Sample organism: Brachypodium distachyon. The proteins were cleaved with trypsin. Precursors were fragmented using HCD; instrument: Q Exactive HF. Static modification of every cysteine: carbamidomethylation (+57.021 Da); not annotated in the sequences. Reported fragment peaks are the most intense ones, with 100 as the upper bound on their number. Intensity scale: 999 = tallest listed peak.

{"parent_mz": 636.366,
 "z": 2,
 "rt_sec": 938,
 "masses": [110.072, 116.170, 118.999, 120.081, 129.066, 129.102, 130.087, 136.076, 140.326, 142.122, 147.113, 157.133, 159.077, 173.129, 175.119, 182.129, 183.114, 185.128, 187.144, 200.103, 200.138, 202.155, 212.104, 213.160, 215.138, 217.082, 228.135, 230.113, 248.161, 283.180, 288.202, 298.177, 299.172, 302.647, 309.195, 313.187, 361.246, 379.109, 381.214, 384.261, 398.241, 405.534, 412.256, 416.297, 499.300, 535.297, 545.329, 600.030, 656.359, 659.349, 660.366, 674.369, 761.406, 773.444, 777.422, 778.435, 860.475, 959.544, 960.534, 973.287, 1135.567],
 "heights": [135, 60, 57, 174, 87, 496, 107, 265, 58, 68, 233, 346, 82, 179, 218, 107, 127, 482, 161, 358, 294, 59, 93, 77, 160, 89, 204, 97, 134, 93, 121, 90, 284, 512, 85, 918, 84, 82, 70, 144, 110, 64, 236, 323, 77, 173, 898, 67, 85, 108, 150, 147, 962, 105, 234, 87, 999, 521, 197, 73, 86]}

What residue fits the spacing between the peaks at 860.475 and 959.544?
The residue matching the gap of 99.069 is valine (V), residue mass 99.068.

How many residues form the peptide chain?
12 amino acid residues.

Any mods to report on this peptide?
No, none.

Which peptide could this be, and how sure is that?
LAQVVSEPSLTK
Confidence: 0.99

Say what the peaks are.
y1-H2O = 129.10; y1-NH3 = 130.09; y1 = 147.11; a2 = 157.13; b2 = 185.13; internal-LT-CO = 187.14; internal-AQ = 200.10; internal-QV-CO = 200.14; internal-LT = 215.14; internal-SE = 217.08; internal-QV = 228.14; y2 = 248.16; internal-PSL = 298.18; internal-AQV = 299.17; b3 = 313.19; y3 = 361.25; a4 = 384.26; internal-AQVV = 398.24; b4 = 412.26; y10-H2O²⁺ = 535.30; y5 = 545.33; y6-H2O = 656.36; y6 = 674.37; y7 = 761.41; y8 = 860.48; y9 = 959.54

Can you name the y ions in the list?
y1, y2, y3, y5, y6, y7, y8 and y9.

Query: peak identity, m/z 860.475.
Peak m/z 860.475 -> y8: the last 8 residues (VSEPSLTK), charge 1+.